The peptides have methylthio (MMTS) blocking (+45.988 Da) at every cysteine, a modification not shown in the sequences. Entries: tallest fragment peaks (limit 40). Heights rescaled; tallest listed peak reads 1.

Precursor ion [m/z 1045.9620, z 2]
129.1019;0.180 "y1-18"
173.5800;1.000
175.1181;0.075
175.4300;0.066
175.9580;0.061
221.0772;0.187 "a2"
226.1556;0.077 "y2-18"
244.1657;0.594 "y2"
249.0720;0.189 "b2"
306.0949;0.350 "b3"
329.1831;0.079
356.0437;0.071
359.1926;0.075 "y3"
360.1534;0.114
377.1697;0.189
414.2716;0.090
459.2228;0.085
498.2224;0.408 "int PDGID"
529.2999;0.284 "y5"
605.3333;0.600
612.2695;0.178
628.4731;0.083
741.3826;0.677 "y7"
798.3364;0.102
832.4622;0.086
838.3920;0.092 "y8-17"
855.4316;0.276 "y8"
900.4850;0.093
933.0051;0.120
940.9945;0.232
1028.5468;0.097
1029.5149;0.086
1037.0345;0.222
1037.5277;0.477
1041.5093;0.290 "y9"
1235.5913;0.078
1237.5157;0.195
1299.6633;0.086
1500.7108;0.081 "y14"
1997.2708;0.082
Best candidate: CVGVGESDGSIWNPDGIDPK
ID confidence: 0.90
Modifications: only the fixed ones
Chemical formula: C88H135N23O32S2
Mass error: +0.5 ppm
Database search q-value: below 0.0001
Source protein: Glutamate dehydrogenase 1, mitochondrial (Glud1, P26443)
Order not fixed by the main ion series: C1-V2, V4-E6, S7-I11, P14-D15, G16-I17, P19-K20

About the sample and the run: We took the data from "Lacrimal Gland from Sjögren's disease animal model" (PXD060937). Derived from Mus musculus. The study compares the lacrimal gland proteome of a mouse model of Sjögren's disease and aqueous-deficient dry eye with wild-type control mice. Lacrimal glands from 38-week-old male NOD-derived NOR/LtJ mice and age- and sex-matched BALB/c controls were analysed by label-free quantitative proteomics. Digestion enzyme: trypsin. Peptides were fragmented with HCD and the spectra were recorded on Orbitrap Fusion ETD.